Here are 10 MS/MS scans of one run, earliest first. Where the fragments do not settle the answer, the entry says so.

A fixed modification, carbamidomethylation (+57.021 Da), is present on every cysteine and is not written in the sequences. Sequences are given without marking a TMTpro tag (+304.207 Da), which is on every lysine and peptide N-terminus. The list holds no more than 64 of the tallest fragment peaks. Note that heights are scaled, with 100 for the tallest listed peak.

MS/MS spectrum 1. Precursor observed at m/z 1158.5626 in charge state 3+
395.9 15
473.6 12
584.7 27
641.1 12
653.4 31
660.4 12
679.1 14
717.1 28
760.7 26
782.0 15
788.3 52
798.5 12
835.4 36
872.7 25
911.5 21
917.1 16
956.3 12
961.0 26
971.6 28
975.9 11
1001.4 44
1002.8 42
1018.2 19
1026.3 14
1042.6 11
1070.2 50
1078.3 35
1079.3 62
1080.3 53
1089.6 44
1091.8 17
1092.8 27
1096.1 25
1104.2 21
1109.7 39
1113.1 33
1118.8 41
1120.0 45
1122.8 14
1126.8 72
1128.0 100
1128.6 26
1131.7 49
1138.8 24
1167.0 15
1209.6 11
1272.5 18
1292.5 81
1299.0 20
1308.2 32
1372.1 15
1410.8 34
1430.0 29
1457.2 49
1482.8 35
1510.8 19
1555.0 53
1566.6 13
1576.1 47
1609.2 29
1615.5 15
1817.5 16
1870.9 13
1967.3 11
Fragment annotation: none made
ID: not identified

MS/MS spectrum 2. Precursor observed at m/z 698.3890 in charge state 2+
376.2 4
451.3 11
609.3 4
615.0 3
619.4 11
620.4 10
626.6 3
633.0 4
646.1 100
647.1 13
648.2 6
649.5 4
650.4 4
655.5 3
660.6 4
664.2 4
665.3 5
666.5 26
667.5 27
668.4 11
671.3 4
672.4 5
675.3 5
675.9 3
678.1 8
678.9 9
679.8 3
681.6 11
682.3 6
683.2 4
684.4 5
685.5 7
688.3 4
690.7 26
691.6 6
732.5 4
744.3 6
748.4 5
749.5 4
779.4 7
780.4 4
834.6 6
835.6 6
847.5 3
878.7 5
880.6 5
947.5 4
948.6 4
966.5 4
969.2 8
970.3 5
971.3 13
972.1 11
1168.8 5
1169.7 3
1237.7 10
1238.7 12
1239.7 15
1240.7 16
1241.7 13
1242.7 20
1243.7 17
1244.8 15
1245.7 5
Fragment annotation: none made
ID: no peptide assigned

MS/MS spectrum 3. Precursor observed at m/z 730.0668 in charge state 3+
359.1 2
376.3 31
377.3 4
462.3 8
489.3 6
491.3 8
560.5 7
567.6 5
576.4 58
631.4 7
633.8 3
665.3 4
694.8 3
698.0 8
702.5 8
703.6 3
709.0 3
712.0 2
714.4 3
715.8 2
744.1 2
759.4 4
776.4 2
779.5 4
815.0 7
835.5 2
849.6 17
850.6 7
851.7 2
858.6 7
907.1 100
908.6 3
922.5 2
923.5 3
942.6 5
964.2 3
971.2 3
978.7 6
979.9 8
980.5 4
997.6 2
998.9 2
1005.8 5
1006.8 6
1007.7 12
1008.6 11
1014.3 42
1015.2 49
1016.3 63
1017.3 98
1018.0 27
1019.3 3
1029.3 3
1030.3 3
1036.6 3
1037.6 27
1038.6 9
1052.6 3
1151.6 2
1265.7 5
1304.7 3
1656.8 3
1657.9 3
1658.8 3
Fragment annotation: none made
ID: unknown

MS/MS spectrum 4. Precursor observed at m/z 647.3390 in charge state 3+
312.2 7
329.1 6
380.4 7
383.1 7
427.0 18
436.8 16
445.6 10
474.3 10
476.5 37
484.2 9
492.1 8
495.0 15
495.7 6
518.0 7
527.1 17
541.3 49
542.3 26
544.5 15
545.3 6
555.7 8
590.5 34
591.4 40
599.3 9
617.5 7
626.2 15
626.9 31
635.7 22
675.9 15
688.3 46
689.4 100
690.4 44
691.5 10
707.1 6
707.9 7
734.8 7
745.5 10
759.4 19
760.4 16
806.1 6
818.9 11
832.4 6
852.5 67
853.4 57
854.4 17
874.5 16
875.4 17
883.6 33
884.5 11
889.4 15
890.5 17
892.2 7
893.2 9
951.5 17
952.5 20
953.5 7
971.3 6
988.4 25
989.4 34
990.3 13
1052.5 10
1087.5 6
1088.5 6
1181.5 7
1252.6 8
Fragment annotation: none made
ID: no reliable match

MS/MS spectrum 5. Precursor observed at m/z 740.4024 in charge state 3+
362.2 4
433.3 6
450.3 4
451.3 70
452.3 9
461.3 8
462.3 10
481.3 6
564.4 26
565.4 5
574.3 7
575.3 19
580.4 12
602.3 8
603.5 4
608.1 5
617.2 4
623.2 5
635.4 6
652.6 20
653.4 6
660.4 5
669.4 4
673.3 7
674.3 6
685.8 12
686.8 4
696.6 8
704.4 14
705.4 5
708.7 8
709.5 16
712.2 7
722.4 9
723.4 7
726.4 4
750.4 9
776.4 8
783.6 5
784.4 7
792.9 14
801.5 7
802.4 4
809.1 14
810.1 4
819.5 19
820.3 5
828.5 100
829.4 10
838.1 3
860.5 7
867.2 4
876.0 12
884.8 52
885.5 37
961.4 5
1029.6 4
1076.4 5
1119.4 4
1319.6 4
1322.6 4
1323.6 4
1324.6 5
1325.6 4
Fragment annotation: none made
ID: unidentified

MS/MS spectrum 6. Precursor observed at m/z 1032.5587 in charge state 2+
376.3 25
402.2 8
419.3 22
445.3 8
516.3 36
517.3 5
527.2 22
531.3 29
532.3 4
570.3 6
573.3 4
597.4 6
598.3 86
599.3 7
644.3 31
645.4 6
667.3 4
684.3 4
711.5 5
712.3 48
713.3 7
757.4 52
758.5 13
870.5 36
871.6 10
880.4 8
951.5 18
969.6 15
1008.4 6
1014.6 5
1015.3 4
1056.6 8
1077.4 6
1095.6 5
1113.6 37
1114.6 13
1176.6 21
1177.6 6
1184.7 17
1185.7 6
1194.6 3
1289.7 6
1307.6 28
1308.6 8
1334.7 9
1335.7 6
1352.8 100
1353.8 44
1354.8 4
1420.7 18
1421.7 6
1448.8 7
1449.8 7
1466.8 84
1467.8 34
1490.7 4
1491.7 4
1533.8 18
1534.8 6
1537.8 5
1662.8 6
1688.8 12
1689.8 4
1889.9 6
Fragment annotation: none made
ID: no reliable match

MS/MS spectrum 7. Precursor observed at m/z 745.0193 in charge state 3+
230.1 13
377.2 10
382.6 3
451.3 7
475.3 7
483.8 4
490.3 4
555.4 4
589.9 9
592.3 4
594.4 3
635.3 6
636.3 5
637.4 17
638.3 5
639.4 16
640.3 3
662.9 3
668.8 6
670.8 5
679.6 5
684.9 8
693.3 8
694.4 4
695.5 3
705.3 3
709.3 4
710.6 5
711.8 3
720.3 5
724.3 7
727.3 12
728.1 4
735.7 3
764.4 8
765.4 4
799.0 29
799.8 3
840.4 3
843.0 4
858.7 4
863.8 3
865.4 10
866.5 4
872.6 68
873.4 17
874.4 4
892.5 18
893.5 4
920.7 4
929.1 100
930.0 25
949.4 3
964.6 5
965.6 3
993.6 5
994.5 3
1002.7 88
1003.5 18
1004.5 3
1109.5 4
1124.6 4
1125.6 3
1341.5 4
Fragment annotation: none made
ID: none found

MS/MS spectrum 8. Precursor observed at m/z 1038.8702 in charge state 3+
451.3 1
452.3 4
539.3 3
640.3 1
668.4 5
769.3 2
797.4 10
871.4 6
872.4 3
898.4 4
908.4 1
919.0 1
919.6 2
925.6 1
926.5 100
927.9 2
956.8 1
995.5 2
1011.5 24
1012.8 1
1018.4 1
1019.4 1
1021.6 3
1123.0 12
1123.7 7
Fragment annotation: none made
ID: none found

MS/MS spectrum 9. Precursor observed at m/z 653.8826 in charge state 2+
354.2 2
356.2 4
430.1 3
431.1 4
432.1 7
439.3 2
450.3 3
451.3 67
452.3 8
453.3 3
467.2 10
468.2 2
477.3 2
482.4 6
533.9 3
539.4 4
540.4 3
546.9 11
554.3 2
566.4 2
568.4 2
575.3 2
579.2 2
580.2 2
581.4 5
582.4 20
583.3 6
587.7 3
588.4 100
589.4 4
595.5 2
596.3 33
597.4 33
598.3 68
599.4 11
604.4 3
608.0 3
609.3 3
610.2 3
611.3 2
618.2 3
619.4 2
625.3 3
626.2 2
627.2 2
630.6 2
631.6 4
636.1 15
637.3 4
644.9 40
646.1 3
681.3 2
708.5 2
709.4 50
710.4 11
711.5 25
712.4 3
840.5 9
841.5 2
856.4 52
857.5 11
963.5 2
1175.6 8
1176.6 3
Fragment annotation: none made
ID: no confident match

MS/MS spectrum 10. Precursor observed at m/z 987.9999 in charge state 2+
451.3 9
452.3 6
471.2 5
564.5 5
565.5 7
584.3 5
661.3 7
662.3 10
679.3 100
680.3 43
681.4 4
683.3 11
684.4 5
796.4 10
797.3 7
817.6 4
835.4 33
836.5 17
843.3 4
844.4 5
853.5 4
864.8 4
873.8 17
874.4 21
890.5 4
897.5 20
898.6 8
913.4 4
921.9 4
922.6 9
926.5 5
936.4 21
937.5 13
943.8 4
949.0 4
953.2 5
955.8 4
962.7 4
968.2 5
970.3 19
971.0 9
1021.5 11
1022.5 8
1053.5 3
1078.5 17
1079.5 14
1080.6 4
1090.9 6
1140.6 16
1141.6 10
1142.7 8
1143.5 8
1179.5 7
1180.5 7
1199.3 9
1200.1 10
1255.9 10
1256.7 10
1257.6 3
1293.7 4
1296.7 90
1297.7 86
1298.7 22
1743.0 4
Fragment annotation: none made
ID: unassigned

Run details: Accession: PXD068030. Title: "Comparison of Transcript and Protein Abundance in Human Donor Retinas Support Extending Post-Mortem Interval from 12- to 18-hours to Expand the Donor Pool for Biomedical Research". Organism: Homo sapiens. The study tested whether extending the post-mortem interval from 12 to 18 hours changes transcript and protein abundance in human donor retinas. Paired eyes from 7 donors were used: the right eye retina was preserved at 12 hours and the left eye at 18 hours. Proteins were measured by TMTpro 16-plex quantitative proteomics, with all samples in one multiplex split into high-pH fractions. Sample details: material: retina (macular punch inferior to fovea); mixed in multiplex: post-mortem interval 12 h and 18 h, 7 donors; fraction: high pH fraction 25% acetonitrile. The protease here was trypsin. Instrument: Orbitrap Eclipse; fragmentation: CID. The fragment scans are low resolution (about ±0.5 m/z).